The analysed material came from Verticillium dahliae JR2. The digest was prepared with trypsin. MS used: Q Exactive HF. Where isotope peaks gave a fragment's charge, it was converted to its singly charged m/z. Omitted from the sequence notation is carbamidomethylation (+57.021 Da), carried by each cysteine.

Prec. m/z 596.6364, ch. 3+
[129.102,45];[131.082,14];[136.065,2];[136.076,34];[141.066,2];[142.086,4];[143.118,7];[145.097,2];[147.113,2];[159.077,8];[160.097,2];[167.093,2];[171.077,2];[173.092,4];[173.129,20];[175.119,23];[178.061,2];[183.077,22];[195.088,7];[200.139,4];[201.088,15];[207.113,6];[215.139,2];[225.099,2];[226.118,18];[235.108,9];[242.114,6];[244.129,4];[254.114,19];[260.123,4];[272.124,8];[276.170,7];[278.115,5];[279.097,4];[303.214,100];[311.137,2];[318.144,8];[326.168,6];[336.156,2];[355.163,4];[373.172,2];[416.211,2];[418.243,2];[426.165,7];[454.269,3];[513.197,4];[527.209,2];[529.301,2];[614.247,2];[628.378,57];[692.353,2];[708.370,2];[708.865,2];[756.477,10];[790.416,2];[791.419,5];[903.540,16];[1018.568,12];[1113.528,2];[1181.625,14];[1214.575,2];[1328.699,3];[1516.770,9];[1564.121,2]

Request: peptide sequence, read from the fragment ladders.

With a charge of 3+, the precursor at m/z 596.6364 amounts to 1786.887 Da as a neutral molecule.

Series: y; read from: C-terminus; start: water plus a proton (19.018):
y1 175.119: +156.101 = R
y2 303.214: +128.095 = K
y3 418.243: +115.029 = D
y5 628.378: +210.135 = a gap consistent with L/I + P
y6 756.477: +128.099 = K
y7 903.540: +147.063 = F
y8 1018.568: +115.028 = D
y9 1181.625: +163.057 = Y
y10 1328.699: +147.074 = F
y12 1516.770: +188.071 = a gap consistent with G + M, or S + T
From the last y ion up to MH+: 271.12 = a gap consistent with D + R

b series, read from the N-terminus, beginning at a proton (1.007):
b2 201.088: +200.081 = a gap consistent with A + E
b3 272.124: +71.036 = A
b4 373.172: +101.048 = T

Across the two ladders, b 373.172 to the complement of y 1328.699: 87.03 = S

That gives [200.081 Da]ATSFYDFK[210.135 Da]DKR; these steps do not settle the rest.

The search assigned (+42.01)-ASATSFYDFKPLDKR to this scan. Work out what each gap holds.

Gap 200.081 -> (+42.01)-AS (200.080)
Gap 210.135 -> PL (210.137)
Peptide mass: 1786.889 Da (calculated).

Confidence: near certain
Marked peaks: internal-SA-CO 131.082 | immonium Y 136.076 | internal-SA-H2O 141.066 | internal-SA 159.077 | a2 173.092 | y1 175.119 | b2-H2O 183.077 | b2 201.088 | internal-SF-CO 207.113 | internal-SF 235.108 | internal-SAT-H2O 242.114 | a3 244.129 | b3-H2O 254.114 | internal-SAT 260.123 | b3 272.124 | internal-FK 276.170 | internal-YD 279.097 | y2 303.214 | internal-FY 311.137 | internal-TSF-H2O 318.144 | internal-PLD 326.168 | internal-TSF 336.156 | b4-H2O 355.163 | b4 373.172 | y3 418.243 | internal-FYD 426.165 | internal-KPLD 454.269 | internal-SFYD 513.197 | y5 628.378 | y11++ 708.370 | y11++ isotope 708.865 | y6 756.477 | y7 903.540 | y8 1018.568 | y9 1181.625 | y10 1328.699 | y12 1516.770